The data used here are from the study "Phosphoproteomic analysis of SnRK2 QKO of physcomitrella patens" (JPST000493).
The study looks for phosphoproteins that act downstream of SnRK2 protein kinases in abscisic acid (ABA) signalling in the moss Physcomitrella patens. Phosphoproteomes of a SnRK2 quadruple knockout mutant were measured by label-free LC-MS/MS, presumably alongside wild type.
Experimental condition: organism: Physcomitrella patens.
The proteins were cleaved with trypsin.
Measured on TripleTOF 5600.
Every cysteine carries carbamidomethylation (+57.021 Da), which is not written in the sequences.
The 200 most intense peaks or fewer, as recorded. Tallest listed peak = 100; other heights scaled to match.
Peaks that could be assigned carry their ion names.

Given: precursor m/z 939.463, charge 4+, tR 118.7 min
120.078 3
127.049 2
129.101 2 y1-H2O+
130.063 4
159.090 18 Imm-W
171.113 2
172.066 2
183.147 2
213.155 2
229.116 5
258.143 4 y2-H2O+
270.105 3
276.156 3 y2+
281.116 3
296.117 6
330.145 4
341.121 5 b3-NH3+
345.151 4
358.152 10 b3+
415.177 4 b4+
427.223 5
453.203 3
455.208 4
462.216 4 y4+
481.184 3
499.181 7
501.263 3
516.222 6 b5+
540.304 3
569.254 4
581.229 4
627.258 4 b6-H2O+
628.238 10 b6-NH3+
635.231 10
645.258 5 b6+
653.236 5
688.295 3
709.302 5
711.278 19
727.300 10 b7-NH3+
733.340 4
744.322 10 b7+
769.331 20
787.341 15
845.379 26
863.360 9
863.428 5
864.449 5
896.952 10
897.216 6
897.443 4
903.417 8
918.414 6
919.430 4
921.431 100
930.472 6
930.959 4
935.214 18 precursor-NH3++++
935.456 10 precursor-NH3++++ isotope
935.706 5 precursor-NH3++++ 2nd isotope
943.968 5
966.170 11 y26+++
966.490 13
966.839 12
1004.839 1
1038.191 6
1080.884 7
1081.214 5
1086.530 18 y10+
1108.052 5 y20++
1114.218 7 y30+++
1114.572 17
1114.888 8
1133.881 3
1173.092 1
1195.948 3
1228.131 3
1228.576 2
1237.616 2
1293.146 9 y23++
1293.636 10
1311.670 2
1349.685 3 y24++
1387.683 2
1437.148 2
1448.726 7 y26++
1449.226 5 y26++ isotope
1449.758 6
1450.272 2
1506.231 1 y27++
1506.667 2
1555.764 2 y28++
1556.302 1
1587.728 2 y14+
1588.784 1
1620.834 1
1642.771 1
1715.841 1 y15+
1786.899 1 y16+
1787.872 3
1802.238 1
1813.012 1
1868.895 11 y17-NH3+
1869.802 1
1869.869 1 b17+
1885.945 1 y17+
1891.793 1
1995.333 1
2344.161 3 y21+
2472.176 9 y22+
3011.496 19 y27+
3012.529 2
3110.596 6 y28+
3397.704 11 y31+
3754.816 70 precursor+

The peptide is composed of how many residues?
Residues: 34.

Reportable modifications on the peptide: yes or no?
No, there is none to report.

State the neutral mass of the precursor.
First m/z − 1.00728, then × 4: 3753.823 Da.

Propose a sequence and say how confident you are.
GNWGTEVDPTLIQETVEVAKDEEKPAVEVEGEEK (99%)